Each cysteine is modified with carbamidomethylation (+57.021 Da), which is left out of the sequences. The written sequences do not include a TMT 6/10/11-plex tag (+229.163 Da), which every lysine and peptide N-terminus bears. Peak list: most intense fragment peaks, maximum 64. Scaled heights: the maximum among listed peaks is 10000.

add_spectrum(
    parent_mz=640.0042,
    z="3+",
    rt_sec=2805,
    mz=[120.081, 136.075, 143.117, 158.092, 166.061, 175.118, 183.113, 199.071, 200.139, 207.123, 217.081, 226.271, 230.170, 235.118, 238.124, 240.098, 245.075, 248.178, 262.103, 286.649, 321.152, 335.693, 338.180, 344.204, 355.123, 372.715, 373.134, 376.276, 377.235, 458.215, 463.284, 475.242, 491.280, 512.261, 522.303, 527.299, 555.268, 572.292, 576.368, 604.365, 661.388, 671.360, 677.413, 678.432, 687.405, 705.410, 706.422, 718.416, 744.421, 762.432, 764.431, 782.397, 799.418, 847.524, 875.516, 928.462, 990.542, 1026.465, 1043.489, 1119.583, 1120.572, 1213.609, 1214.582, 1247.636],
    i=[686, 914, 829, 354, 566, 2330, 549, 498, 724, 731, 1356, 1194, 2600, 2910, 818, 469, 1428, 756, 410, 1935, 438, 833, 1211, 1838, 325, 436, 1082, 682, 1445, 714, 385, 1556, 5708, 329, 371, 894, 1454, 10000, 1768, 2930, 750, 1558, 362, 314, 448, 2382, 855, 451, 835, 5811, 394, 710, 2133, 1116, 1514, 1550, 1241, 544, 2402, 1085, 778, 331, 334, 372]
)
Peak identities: 175.118 (y1); 338.180 (y2); 475.242 (y3); 238.124 (y3²⁺); 572.292 (y4); 286.649 (y4²⁺); 671.360 (y5); 799.418 (y6); 928.462 (y7); 1043.489 (y8); 377.235 (b1); 491.280 (b2); 604.365 (b3); 705.410 (b4); 762.432 (b5); 875.516 (b6); 990.542 (b7); 1119.583 (b8); 1247.636 (b9); 158.092 (y1-NH3); 321.152 (y2-NH3); 458.215 (y3-NH3); 555.268 (y4-NH3); 782.397 (y6-NH3); 1026.465 (y8-NH3); 687.405 (b4-H2O); 744.421 (b5-H2O); 463.284 (a2); 576.368 (a3); 677.413 (a4); 847.524 (a6); 207.123 (internal PH-CO); 217.081 (internal N[Deamidated]E-CO); 235.118 (internal PH); 245.075 (internal N[Deamidated]E); 355.123 (internal N[Deamidated]EQ-H2O); 373.134 (internal N[Deamidated]EQ); 120.081 (immonium F); 136.075 (immonium Y); 230.170 (whole tag)
Best hit: FNLTGLN[Deamidated]EQVPHYR - 99%
Formula: C84[13C]4H133N22[15N]O25 | Backbone bonds with an ion: 13 of 13 | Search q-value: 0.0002 | Protein's organism: Homo sapiens | Precursor neutral mass: 1916.991 Da | Order taken from the database: none

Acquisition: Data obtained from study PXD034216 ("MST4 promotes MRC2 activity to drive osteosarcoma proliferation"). Source organism: Homo sapiens. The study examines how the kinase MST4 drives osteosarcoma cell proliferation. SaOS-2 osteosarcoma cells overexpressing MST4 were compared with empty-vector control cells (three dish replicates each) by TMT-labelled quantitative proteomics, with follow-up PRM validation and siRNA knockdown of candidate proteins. The sample: strain: SaOS-2; material: osteosarcoma cells; tmt mix: MST4 overexpression and empty vector control, three replicates each. Digestion enzyme: trypsin. MS2 spectra: HCD, acquired on Orbitrap Fusion.